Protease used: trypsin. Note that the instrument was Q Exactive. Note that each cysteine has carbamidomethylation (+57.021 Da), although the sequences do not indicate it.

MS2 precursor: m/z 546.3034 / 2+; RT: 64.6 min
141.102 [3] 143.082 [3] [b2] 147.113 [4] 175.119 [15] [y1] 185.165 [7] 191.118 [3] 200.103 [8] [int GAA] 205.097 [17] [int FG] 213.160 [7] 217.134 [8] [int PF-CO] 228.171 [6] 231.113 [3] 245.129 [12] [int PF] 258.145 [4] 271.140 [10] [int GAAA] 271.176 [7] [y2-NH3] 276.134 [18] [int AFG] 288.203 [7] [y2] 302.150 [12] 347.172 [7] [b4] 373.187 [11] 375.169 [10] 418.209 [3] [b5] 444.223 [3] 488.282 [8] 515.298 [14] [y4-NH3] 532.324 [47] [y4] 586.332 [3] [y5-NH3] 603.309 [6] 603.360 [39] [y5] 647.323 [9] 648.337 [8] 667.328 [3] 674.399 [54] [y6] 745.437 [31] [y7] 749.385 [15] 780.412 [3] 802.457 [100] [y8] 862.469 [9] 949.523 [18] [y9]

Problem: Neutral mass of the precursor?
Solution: The expression (m/z − 1.00728) × 2 evaluates to 1090.592 Da.

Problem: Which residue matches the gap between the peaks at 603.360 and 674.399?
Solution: The spacing of 71.039 matches alanine (A), whose residue mass is 71.037.

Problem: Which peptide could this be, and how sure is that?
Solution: AAFGAAAPFLR
P(correct): 99%
Lower-ranked matches: n/a

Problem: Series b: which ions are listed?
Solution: b2, b4 and b5.

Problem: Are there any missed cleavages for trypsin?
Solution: The peptide contains none.

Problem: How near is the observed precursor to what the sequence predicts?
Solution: Theory gives m/z 546.3035; the error is then -0.1 ppm.

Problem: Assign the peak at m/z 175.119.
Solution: It is y1 at m/z 175.119: the last residue (R), charge 1+.